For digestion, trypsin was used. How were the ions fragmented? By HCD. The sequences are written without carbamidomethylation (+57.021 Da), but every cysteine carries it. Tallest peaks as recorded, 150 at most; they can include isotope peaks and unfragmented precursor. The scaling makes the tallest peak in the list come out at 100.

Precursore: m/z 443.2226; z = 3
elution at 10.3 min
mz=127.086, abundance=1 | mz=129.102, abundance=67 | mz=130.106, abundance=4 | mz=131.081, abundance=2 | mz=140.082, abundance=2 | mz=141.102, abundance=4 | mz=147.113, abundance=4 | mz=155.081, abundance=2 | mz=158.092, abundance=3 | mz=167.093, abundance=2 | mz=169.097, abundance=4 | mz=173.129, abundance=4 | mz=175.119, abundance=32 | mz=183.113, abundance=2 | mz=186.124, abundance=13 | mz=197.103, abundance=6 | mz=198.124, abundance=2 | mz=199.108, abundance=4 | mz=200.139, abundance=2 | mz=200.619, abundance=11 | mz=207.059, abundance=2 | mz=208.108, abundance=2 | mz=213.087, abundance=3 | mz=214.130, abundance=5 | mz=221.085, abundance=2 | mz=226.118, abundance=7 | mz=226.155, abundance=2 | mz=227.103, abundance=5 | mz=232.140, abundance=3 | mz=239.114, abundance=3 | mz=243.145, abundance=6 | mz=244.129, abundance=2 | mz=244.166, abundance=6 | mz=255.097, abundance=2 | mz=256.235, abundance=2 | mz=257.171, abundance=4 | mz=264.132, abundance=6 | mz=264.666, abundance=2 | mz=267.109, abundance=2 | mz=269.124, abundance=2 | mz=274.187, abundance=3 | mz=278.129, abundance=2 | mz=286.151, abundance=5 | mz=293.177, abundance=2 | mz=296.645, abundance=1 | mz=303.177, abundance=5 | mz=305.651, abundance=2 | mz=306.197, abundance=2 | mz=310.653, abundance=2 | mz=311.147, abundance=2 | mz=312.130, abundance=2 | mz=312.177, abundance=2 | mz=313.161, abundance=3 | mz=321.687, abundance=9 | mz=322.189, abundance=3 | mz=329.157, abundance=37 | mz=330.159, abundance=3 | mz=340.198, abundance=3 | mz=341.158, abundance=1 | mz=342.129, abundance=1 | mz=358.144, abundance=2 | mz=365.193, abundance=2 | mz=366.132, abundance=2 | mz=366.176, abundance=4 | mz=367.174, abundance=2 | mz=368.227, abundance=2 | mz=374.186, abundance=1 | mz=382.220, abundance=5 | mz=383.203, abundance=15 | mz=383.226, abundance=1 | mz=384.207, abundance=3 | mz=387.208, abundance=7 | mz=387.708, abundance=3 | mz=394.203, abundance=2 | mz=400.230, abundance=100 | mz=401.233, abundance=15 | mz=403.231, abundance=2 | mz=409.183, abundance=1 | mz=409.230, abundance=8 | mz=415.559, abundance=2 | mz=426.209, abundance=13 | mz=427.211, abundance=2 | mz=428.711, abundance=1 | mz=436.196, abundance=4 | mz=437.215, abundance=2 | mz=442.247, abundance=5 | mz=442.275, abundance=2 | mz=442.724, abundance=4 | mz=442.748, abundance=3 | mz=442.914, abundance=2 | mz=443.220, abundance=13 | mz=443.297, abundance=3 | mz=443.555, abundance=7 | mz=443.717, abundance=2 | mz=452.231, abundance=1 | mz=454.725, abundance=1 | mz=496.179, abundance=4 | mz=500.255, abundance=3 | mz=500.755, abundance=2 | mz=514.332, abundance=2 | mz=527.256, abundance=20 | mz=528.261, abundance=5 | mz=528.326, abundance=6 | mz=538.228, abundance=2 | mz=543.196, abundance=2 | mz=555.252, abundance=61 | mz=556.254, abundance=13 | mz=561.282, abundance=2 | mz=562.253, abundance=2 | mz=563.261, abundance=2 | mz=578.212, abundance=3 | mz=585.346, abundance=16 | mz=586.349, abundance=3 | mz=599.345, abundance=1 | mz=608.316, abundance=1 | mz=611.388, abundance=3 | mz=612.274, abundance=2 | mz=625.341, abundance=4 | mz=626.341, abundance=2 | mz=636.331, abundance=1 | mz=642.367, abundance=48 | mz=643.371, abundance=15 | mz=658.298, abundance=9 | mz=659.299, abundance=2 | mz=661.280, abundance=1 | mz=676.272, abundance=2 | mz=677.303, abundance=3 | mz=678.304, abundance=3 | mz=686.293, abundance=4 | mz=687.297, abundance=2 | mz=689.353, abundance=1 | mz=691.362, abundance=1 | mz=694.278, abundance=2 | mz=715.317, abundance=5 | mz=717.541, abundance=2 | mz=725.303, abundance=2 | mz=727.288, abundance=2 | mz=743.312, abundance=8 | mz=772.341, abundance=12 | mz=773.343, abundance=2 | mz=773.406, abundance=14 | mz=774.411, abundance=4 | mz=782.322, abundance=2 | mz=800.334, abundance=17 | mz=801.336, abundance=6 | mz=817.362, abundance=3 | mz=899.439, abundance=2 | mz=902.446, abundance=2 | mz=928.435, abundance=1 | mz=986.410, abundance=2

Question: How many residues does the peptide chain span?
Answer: 12 residues.

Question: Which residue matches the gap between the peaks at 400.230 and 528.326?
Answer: The two peaks differ by 128.096; this matches lysine (K), residue mass 128.095.

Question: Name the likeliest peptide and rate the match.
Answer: GRDPEMGGKPQR [firm, 99%]

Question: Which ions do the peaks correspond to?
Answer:
158.09,y1-NH3
175.12,y1
186.12,GK internal
197.10,b2-NH3
198.12,PQ-CO internal
199.11,PE-CO internal
200.62,y3++
213.09,DP internal
214.13,b2
226.12,PQ internal
226.16,KP internal
227.10,PE internal
243.15,GGK internal
264.67,y4++
269.12,b5-H2O++
278.13,b5++
286.15,y2-NH3
293.18,y5++
303.18,y2
311.15,b3-H2O
312.13,b3-NH3
321.69,y6++
322.19,y6++ isotope
329.16,b3
330.16,b3 isotope
340.20,GGKP internal
342.13,DPE internal
358.14,PEM internal
374.19,MGGK internal
382.22,y3-H2O
383.20,y3-NH3
383.23,y3-H2O isotope
384.21,y3-NH3 isotope
387.21,y7++
387.71,y7++ isotope
400.23,y3
401.23,y3 isotope
409.18,b4-NH3
426.21,b4
427.21,b4 isotope
437.22,prec-H2O+++
443.22,prec+++
443.56,prec+++ isotope
500.26,y9++
500.76,y9++ isotope
527.26,a5
528.26,a5 isotope
528.33,y4
538.23,b5-NH3
555.25,b5
556.25,b5 isotope
585.35,y5
586.35,y5 isotope
625.34,y6-NH3
626.34,y6-NH3 isotope
642.37,y6
643.37,y6 isotope
658.30,a6
659.30,a6 isotope
686.29,b6
687.30,b6 isotope
715.32,a7
725.30,b7-H2O
743.31,b7
772.34,a8
773.34,a8 isotope
773.41,y7
774.41,y7 isotope
782.32,b8-H2O
800.33,b8
801.34,b8 isotope
902.45,y8
928.44,b9

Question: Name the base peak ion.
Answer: m/z 400.230 is due to y3, that is, the last 3 residues (PQR), charge 1+.

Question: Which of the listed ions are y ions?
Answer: y1, y2, y3, y4, y5, y6, y7, y8 and y9.

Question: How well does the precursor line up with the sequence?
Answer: A theoretical m/z of 443.2227 puts the error at -0.2 ppm.

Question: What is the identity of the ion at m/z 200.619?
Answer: Ion: y3++. m/z: 200.619. Corresponds to the last 3 residues (PQR), charge 2+.